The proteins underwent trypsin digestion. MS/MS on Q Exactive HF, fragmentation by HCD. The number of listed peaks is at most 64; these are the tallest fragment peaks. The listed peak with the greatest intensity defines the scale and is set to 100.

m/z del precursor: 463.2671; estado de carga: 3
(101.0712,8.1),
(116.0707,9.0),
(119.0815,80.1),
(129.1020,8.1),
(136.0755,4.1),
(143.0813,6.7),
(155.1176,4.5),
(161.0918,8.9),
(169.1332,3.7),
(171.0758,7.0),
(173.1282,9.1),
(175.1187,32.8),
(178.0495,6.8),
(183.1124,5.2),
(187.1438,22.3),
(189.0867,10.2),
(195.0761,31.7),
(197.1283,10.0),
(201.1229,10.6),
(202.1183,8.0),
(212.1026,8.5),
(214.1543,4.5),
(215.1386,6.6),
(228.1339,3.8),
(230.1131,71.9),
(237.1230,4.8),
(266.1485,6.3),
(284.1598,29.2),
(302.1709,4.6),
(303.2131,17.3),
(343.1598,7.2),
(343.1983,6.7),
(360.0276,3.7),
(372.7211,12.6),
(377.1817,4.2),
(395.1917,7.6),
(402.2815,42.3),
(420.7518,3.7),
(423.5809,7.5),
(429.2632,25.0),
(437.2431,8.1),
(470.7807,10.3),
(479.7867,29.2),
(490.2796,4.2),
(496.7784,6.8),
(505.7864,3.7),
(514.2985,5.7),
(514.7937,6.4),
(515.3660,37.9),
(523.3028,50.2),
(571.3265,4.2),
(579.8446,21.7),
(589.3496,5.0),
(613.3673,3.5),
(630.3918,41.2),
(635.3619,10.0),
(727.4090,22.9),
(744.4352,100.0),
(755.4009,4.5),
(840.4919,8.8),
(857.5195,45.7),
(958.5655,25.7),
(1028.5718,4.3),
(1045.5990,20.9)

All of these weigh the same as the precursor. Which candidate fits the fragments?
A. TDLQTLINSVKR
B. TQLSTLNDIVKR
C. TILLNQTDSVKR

B fits best. Count the b and y ions that match: 3 for A, 16 for B and 4 for C.

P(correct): 0.99
Fragment annotation:
* 101.0712 = imm. Q
* 161.0918 = int. ST-CO
* 171.0758 = int. ST-H2O
* 173.1282 = int. LS-CO
* 175.1187 = y1+
* 183.1124 = int. LS-H2O
* 187.1438 = int. TL-CO
* 189.0867 = int. ST
* 197.1283 = int. TL-H2O
* 201.1229 = int. LS
* 202.1183 = a2+
* 212.1026 = b2-H2O+
* 215.1386 = int. TL
* 228.1339 = int. LN
* 230.1131 = b2+
* 284.1598 = int. LST-H2O
* 302.1709 = int. LST
* 303.2131 = y2+
* 343.1598 = int. LND
* 343.1983 = b3+
* 372.7211 = y6++
* 402.2815 = y3+
* 420.7518 = y7-NH3++
* 429.2632 = y7++
* 470.7807 = y8-H2O++
* 479.7867 = y8++
* 514.2985 = y9-H2O++
* 514.7937 = y9-NH3++
* 515.3660 = y4+
* 523.3028 = y9++
* 571.3265 = y10-NH3++
* 579.8446 = y10++
* 613.3673 = y5-NH3+
* 630.3918 = y5+
* 635.3619 = y11-NH3++
* 727.4090 = y6-NH3+
* 744.4352 = y6+
* 840.4919 = y7-NH3+
* 857.5195 = y7+
* 958.5655 = y8+
* 1028.5718 = y9-NH3+
* 1045.5990 = y9+